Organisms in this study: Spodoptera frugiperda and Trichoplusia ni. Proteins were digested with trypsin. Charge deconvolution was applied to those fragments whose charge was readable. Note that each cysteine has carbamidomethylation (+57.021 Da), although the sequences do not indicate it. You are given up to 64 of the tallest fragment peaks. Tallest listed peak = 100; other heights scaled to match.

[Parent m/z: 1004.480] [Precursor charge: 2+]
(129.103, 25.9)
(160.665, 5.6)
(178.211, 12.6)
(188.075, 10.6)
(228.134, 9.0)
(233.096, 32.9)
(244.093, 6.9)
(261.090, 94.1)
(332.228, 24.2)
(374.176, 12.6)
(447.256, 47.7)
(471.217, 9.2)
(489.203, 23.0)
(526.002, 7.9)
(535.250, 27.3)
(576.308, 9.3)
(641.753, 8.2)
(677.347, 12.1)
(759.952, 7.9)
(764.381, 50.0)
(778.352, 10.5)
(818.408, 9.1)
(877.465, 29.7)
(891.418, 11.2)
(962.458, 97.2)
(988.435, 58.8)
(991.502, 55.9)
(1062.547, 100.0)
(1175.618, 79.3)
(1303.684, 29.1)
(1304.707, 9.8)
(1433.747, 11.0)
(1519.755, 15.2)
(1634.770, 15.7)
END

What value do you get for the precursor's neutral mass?
The expression (m/z − 1.00728) × 2 evaluates to 2006.945 Da.

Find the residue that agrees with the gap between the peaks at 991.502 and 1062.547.
A gap of 71.045 fits alanine (A), residue mass 71.037.

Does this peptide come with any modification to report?
Yes, it carries deamidation on N15.

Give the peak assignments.
1062.547 = y10, 261.090 = b2, 1175.618 = y11, 991.502 = y9, 764.381 = y7, 447.256 = y4, 233.096 = a2, 877.465 = y8, 1303.684 = y12, 129.103 = y1-18, 332.228 = y3, 489.203 = b4, 1634.770 = y15, 1519.755 = y14, 374.176 = b3, 677.347 = y6, 576.308 = y5, 228.134 = internal NL

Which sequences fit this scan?
MELDSEQLANLSTEN(deam)GKK, 0.98

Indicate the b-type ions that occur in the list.
b2, b3 and b4.

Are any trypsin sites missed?
1, C-terminal to K17.

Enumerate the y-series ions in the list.
y3, y4, y5, y6, y7, y8, y9, y10, y11, y12, y14 and y15.

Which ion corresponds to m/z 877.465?
You are looking at y8 at m/z 877.465, which corresponds to the last 8 residues (LSTENGKK), charge 1+.